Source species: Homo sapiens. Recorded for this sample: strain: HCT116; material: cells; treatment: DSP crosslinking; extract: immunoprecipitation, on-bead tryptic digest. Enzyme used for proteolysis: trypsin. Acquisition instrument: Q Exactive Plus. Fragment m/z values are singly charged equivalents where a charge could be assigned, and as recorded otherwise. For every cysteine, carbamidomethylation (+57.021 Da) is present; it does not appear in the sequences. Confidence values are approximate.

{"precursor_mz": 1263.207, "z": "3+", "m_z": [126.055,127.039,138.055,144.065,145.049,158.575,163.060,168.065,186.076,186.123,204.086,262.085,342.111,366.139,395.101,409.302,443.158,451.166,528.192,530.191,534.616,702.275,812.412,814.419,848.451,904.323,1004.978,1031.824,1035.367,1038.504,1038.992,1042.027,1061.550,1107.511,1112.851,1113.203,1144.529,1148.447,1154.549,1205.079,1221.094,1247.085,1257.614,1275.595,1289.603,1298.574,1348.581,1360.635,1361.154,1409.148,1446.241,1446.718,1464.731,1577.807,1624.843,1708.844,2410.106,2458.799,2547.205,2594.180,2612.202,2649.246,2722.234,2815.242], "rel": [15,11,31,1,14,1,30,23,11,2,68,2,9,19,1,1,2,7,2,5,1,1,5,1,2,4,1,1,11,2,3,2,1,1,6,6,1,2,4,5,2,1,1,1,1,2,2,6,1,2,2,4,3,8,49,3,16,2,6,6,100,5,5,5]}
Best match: STGKPTLYN[+1378.4757]VSLIMSDTASTCY
Estimated confidence: 90%
PTMs: an N-glycan of composition HexNAc2Hex6 on N9
Molecular formula: C155H251N27O77S2
Calculated mass: 3786.5997 Da
Explained intensity: 56%
Observed mass: 3786.599 Da
Peak identities: HexNAc fragment (138.055) | HexNAc fragment (144.065) | HexNAc-2H2O (168.065) | HexNAc-H2O (186.076) | int(GK) (186.123) | HexNAc (204.086) | int(TC) (262.085) | y2 (342.111) | HexHexNAc (366.139) | y3 (443.158) | Hex2HexNAc (528.192) | y4 (530.191) | y6 (702.275) | b8 (848.451) | y8 (904.323) | y9 (1035.367) | b10 (1061.550) | y10 (1148.447) | Y0^2+ (1205.079) | y12 (1348.581) | Y1 (2612.202) | Y2 (2815.242)